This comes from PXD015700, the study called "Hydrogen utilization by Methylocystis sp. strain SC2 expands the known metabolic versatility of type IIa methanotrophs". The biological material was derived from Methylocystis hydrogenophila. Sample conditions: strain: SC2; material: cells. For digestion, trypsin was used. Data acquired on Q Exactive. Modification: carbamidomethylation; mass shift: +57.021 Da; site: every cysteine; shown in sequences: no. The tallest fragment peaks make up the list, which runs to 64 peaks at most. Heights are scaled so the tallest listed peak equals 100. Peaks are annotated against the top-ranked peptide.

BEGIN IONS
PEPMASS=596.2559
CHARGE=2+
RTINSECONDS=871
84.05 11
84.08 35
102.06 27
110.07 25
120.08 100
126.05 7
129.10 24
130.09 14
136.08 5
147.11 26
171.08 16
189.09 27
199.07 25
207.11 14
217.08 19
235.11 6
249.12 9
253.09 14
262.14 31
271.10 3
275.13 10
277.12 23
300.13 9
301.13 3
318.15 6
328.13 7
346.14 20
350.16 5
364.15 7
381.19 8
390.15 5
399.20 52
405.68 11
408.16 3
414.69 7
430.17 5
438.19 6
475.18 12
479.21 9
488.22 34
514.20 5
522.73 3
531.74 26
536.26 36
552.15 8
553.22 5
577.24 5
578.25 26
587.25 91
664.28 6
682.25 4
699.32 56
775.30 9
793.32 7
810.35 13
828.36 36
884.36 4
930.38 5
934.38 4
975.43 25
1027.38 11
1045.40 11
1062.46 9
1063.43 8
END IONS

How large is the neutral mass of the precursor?
In daltons, 1190.497, from (m/z − 1.00728) × 2.

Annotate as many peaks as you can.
{"147.11": "y1", "262.14": "y2", "399.20": "y3", "536.26": "y4", "699.32": "y5", "350.16": "y5(2+)", "828.36": "y6", "414.69": "y6(2+)", "975.43": "y7", "488.22": "y7(2+)", "1062.46": "y8", "531.74": "y8(2+)", "217.08": "b2", "364.15": "b3", "793.32": "b6", "930.38": "b7", "1045.40": "b8", "129.10": "y1-H2O", "130.09": "y1-NH3", "381.19": "y3-H2O", "810.35": "y6-H2O", "405.68": "y6-H2O(2+)", "479.21": "y7-H2O(2+)", "522.73": "y8-H2O(2+)", "199.07": "b2-H2O", "346.14": "b3-H2O", "475.18": "b4-H2O", "775.30": "b6-H2O", "514.20": "b8-H2O(2+)", "102.06": "a1", "189.09": "a2", "587.25": "precursor-H2O(2+)", "207.11": "internal SF-CO", "235.11": "internal SF", "249.12": "internal FE-CO", "253.09": "internal HD", "275.13": "internal HH", "277.12": "internal FE", "301.13": "internal YH", "390.15": "internal HHD", "430.17": "internal EYH", "438.19": "internal YHH", "553.22": "internal YHHD", "577.24": "internal FEYH", "84.05": "imm(E-H2O)", "84.08": "imm(K-NH3)", "110.07": "imm(H)", "120.08": "imm(F)", "136.08": "imm(Y)"}

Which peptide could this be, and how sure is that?
ESFEYHHDK
Match probability: 99%
Also possible: none in contention

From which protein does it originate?
Superoxide dismutase (sodF, A0A9W6GV72, Methylocystis echinoides), residues 22 to 30 (not unique: other genes encoding it, 1).

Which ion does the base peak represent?
m/z 120.08 is labelled imm(F), which refers to the immonium ion of phenylalanine.

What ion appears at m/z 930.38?
The signal at m/z 930.38 is annotated b7: the first 7 residues (ESFEYHH), charge 1+.

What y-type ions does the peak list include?
y1, y2, y3, y4, y5, y6, y7 and y8.